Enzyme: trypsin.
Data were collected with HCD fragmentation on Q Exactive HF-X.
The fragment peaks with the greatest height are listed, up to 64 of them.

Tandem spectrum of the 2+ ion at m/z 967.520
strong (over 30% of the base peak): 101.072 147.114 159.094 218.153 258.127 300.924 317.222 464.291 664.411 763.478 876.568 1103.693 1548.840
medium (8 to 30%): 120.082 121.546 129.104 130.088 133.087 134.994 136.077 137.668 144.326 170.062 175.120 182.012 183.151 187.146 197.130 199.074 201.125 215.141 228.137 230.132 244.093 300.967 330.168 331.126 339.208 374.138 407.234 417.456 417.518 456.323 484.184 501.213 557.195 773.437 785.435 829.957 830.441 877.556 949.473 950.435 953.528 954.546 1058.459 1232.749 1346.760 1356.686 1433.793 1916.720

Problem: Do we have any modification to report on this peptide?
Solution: No modification to report.

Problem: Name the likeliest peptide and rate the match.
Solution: WAQDSNENILVSLFVAK (99%)

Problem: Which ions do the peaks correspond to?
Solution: 147.114 is y1+, 218.153 is y2+, 317.222 is y3+, 464.291 is y4+, 664.411 is y6+, 763.478 is y7+, 876.568 is y8+, 1103.693 is y10+, 1232.749 is y11+, 1346.760 is y12+, 1433.793 is y13+, 1548.840 is y14+, 258.127 is b2+, 501.213 is b4+, 1058.459 is b9+, 129.104 is y1-H2O+, 130.088 is y1-NH3+, 201.125 is y2-NH3+, 829.957 is y15-H2O++, 830.441 is y15-NH3++, 484.184 is b4-NH3+, 230.132 is a2+, 228.137 is NI internal, 244.093 is QD internal, 331.126 is QDS internal, 101.072 is imm(Q), 120.082 is imm(F), 159.094 is imm(W)

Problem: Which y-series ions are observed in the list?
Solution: y1, y2, y3, y4, y6, y7, y8, y10, y11, y12, y13 and y14.

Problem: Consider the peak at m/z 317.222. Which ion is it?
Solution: Identity of m/z 317.222: y3+ - the last 3 residues (VAK), charge 1+.